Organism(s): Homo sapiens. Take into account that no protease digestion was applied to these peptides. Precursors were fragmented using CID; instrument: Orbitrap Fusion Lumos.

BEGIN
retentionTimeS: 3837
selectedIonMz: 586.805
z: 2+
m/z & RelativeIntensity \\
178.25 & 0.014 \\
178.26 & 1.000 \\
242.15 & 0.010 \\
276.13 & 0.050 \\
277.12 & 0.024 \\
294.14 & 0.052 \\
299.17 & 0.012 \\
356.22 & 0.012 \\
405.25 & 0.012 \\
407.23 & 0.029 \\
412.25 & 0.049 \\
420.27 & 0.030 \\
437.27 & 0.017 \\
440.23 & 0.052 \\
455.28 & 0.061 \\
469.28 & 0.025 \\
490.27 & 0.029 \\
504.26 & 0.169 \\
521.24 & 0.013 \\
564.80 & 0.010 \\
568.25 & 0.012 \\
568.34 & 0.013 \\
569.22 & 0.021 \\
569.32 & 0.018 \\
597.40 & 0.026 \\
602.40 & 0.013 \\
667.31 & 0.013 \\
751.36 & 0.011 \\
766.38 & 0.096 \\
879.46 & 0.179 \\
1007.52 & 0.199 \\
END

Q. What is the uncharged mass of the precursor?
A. (m/z − 1.00728) × 2 = 1171.595 Da.

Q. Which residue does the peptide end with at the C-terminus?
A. That is phenylalanine (F).

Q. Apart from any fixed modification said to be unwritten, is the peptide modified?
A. Yes, the peptide carries oxidation on M5.

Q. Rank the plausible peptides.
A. KLYDM(ox)VLQF
Probability: 0.99

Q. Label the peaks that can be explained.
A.
y2-18 276.13
y2-17 277.12
y2 294.14
b3 405.25
y3 407.23
b7^2 440.23
b8^2 504.26
b5 667.31
b6 766.38
b7 879.46
b8 1007.52

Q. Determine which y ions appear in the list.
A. y2 and y3.

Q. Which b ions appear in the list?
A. b3, b5, b6, b7 and b8.

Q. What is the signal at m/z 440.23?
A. Peak m/z 440.23 -> b7^2: the first 7 residues (KLYDMVL), charge 2+.

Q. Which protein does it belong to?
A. Negative elongation factor B (NELFB, Q8WX92), residues 213 to 221.